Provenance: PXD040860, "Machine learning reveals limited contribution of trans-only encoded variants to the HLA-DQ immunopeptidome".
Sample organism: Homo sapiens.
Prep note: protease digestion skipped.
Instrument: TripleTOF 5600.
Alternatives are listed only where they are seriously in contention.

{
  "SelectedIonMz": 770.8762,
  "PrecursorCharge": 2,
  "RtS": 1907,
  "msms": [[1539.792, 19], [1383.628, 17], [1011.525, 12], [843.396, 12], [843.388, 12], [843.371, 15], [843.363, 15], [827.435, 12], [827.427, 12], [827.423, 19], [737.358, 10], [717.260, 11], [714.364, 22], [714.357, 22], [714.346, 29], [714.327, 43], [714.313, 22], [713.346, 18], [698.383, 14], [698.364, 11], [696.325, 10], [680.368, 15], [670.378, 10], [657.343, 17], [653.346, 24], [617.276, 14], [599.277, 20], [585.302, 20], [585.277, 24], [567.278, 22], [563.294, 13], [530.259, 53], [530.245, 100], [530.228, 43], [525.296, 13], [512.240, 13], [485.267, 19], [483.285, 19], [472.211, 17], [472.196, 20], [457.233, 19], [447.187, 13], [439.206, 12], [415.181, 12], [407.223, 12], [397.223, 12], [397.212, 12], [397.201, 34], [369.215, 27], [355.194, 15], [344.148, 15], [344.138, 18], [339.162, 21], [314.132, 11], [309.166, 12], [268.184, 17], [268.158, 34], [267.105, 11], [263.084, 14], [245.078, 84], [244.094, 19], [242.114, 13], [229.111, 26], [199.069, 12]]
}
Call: LDLDAGLEPSPGLED
Conf.: almost certain
Modifications: none
Molecular formula: C66H105N15O27
Theoretical neutral mass: 1539.7304 Da
Precursor mass error: +4.8 ppm
From protein: Interleukin-21 receptor (IL21R, Q9HBE5)
Location: 402-416
Species: Homo sapiens
Order taken from the database: L1-D2, L3-D4, A5-G6, P11-L13, E14-D15
Explained peaks:
- b2, 229.111
- int SPG, 242.114
- int DAG, 244.094
- y2-18, 245.078
- y2, 263.084
- int EPS, 314.132
- int PSPG, 339.162
- int DLD, 344.148
- int SPGL, 355.194
- int GLEP, 397.212
- y4-18, 415.181
- b4-18, 439.206
- b4, 457.233
- y5-18, 512.240
- y5, 530.245
- b6-18, 567.278
- b6, 585.277
- y6-18, 599.277
- y6, 617.276
- a7, 670.378
- b7-18, 680.368
- y7-18, 696.325
- b7, 698.364
- y7, 714.327
- b8, 827.423
- y8, 843.371
- b10, 1011.525